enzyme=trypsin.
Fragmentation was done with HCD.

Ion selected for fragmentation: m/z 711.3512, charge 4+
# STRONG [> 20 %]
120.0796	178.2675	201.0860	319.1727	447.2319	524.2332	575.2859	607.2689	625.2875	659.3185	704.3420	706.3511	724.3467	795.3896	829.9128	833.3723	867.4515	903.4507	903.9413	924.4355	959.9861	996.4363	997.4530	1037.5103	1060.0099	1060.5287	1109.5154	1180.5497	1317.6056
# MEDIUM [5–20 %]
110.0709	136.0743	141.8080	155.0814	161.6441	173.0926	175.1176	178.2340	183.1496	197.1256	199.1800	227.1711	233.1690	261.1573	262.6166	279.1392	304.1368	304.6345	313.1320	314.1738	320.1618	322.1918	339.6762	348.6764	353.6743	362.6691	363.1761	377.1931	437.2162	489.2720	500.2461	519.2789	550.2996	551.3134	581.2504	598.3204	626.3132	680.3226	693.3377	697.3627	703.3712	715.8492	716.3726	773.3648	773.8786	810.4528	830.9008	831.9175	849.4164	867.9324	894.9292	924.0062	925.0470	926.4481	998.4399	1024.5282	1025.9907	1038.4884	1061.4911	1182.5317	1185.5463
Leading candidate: [+27.9949]-HLNMTVAELFLDIHAIYEEQQGSR
Chance of being right: 65%
Measured neutral mass: 2841.376 Da
Ions assigned:
ion	m/z
imm(H)	110.0709
imm(F)	120.0796
imm(Y)	136.0743
int(AE-CO)	173.0926
y(1)	175.1176
int(AE)	201.0860
int(LF)	261.1573
b(4)++	262.6166
y(5)-H2O++	279.1392
b(5)-H2O++	304.1368
b(5)-NH3++	304.6345
int(AEL)	314.1738
y(3)	319.1727
b(6)-H2O++	353.6743
b(6)++	362.6691
int(DIHA)	437.2162
y(4)	447.2319
int(LFLD)	489.2720
b(4)	524.2332
y(5)	575.2859
b(5)-H2O	607.2689
b(5)	625.2875
y(11)++	659.3185
y(6)	704.3420
y(12)++	715.8492
b(6)	724.3467
y(13)++	773.3648
b(7)	795.3896
y(14)++	829.9128
b(14)++	831.9175
y(7)	833.3723
b(15)++	867.4515
y(15)-NH3++	894.9292
y(15)++	903.4507
b(8)	924.4355
y(16)++	959.9861
y(8)	996.4363
y(17)++	1024.5282
b(9)	1037.5103
y(18)++	1060.0099
y(9)	1109.5154
y(10)	1180.5497
y(11)	1317.6056